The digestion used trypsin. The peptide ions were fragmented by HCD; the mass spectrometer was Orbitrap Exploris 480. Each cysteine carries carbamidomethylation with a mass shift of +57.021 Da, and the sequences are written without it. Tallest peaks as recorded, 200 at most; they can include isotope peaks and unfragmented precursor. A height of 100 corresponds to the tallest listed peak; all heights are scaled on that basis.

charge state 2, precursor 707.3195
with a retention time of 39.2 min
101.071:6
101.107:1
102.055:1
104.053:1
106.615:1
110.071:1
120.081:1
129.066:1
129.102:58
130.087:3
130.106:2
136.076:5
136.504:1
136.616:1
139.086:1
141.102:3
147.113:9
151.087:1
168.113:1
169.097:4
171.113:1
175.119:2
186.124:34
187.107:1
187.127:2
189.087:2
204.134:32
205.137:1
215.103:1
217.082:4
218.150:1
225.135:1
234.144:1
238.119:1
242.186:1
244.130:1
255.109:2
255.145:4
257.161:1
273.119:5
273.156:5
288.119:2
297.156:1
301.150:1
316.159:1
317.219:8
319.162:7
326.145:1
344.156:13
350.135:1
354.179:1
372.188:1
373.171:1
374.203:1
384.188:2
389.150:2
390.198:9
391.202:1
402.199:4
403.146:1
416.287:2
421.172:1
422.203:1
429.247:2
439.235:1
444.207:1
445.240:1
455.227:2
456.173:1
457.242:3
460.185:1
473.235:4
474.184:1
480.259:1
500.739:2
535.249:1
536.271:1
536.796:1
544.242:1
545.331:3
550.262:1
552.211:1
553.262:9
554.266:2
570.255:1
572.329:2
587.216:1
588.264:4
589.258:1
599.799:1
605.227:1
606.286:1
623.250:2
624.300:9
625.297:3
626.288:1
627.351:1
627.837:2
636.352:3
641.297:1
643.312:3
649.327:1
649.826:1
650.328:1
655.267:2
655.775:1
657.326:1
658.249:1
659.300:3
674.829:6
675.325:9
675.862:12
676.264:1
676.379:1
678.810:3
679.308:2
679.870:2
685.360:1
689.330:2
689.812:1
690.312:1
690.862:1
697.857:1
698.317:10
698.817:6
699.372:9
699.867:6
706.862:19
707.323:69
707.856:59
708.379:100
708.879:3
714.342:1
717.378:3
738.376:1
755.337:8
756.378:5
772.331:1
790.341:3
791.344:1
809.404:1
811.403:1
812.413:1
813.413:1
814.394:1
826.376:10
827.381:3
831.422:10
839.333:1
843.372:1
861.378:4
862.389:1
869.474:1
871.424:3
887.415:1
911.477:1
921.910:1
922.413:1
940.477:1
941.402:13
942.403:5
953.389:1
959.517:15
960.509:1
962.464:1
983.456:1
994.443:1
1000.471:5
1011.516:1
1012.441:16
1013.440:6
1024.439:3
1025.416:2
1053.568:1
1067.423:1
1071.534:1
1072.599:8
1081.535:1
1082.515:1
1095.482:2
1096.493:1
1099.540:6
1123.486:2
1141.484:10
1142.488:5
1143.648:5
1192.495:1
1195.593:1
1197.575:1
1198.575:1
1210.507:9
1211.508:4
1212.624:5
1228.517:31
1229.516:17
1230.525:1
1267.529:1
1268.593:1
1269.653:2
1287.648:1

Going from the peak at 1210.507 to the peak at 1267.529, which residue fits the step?
The gap amounts to 57.022; the matching residue is glycine (G) at residue mass 57.021.

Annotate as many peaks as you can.
707.323 parent++ | 129.102 y1-H2O | 186.124 b2 | 204.134 y2 | 1228.517 y12 | 1229.516 y12 isotope | 1012.441 y10 | 941.402 y9 | 826.376 y8 | 698.317 parent-H2O++ | 1141.484 y11 | 1210.507 b12 | 624.300 y6 | 147.113 y1 | 553.262 y5 | 390.198 y4 | 755.337 y7 | 319.162 y3 | 698.817 parent-H2O++ isotope | 1013.440 y10 isotope | 942.403 y9 isotope | 273.156 b3 | 136.076 imm. Y | 1142.488 y11 isotope | 255.145 b3-H2O | 1211.508 b12 isotope | 217.082 int. SE | 588.264 b6 | 169.097 b2-NH3 | 861.378 b9 | 402.199 b4 | 473.235 b5 | 130.087 y1-NH3 | 827.381 y8 isotope | 1024.439 b10 | 678.810 y13++ | 625.297 y6 isotope | 659.300 b7 | 790.341 b8 | 384.188 b4-H2O | 1095.482 b11 | 679.308 y13++ isotope | 554.266 y5 isotope | 189.087 int. SE-CO | 288.119 int. SEA | 130.106 y1-H2O isotope | 455.227 b5-H2O | 187.127 b2 isotope | 389.150 int. ADAM | 187.107 y2-NH3 | 373.171 y4-NH3 | 1267.529 b13 | 1096.493 b11 isotope | 168.113 b2-H2O | 301.150 y3-H2O | 791.344 b8 isotope | 372.188 y4-H2O | 570.255 b6-H2O | 843.372 b9-H2O | 1192.495 b12-H2O | 535.249 y5-H2O | 205.137 y2 isotope | 1230.525 y12 2nd isotope | 102.055 imm. E | 403.146 int. SEAD | 772.331 b8-H2O | 391.202 y4 isotope | 101.107 imm. K | 374.203 a4 | 421.172 int. AYAD | 445.240 a5 | 606.286 y6-H2O | 350.135 int. YAD | 104.053 imm. M

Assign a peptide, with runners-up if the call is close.
GKSEADAMAYADGK (confident, 99%)

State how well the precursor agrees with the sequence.
Referenced to the computed m/z of 707.3194, the error is +0.2 ppm.

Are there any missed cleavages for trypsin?
Cleavage did not occur after K2; the total is 1.

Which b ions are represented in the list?
b2, b3, b4, b5, b6, b7, b8, b9, b10, b11, b12 and b13.

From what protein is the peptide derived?
SusC/RagA family TonB-linked outer membrane protein (EAJ06_20580, A0A4Q5H6J5, Bacteroides intestinalis), residues 396 to 409; number of other genes with the same peptide: 2.